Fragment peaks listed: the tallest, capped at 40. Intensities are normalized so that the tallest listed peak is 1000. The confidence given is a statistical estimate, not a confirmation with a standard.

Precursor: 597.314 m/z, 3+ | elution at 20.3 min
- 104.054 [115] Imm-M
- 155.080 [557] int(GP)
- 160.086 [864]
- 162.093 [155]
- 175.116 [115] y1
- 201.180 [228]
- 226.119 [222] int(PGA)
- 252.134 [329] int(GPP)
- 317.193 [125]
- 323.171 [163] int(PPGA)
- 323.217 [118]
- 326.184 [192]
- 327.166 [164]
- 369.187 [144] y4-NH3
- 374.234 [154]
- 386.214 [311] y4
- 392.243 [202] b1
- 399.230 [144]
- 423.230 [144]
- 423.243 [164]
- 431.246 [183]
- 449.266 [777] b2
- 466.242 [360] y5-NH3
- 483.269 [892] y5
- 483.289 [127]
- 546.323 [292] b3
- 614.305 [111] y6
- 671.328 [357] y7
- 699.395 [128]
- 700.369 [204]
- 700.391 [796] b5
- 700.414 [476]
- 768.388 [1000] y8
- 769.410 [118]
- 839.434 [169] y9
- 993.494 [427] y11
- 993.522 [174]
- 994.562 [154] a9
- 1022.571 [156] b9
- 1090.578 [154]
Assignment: [+304.2054]-SGPPGPPGAPGMPPGGR (confident)
Modified residues: an iTRAQ 8-plex tag on the N-terminus
Theoretical neutral mass: 1788.9248 Da
Intensity explained: 66%
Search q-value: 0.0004
From protein: Far upstream element-binding protein 2 (Khsrp, Q3U0V1)
Residues: 396-412
Taxon: Mus musculus
Residues the ladder does not order: P4-G5, P7-G8, P14-G16

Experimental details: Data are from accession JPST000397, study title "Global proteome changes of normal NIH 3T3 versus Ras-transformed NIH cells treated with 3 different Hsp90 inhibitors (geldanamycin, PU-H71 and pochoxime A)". Taxonomy: Mus musculus. Sample details: material: cultured fibroblast cells; time: 24 h treatment; medium: DMEM with 10% fetal bovine serum; mixed in run: normal NIH-3T3 and Ras-transformed NIH-3T3 cells treated with vehicle (DMSO), geldanamycin, PU-H71 or pochoxime A. Protein digestion was performed with trypsin. Acquisition instrument: TripleTOF 5600.